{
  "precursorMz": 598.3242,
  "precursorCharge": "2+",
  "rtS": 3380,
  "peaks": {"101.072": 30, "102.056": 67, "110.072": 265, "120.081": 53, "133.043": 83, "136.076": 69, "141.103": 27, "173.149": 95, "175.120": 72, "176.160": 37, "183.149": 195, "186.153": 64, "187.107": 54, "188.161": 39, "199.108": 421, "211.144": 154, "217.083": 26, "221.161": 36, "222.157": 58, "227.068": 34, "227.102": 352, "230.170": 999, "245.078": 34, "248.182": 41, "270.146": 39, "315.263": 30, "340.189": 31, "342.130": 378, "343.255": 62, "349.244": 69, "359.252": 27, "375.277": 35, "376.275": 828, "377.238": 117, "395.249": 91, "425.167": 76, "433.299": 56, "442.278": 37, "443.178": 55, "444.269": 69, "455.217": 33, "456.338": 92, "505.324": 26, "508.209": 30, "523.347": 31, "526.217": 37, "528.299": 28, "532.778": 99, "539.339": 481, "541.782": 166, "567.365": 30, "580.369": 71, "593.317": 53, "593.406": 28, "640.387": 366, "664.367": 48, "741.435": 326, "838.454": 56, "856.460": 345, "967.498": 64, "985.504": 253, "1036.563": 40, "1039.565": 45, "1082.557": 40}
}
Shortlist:
#1 LPEDTTYK(+229.16) (confidence 0.99)
PTMs: a TMT 6/10/11-plex tag on K8
Theoretical neutral mass: 1194.6335 Da
Precursor error: +0.3 ppm
Share of listed intensity explained: 73%
Bonds covered: 7 of 7
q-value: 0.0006
Neutral mass: 1194.634 Da
Assigned peaks: 102.06 imm E | 136.08 imm Y | 183.15 a2 | 199.11 internal PE-CO | 211.14 b2 | 217.08 internal DT | 227.07 internal ED-H2O | 227.10 internal PE | 230.17 cleaved tag | 245.08 internal ED | 340.19 b3 | 342.13 internal PED | 359.25 y1-NH3 | 376.28 y1 | 443.18 internal PEDT | 455.22 b4 | 532.78 y7-H2O^2 | 539.34 y2 | 541.78 y7^2 | 640.39 y3 | 741.44 y4 | 838.45 y5-H2O | 856.46 y5 | 967.50 y6-H2O | 985.50 y6 | 1082.56 y7

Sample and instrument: The sample was prepared from Canis lupus familiaris. Sample conditions: material: cerebrospinal fluid. Peptides were produced with trypsin as the protease. The mass spectrometer was Q Exactive Plus.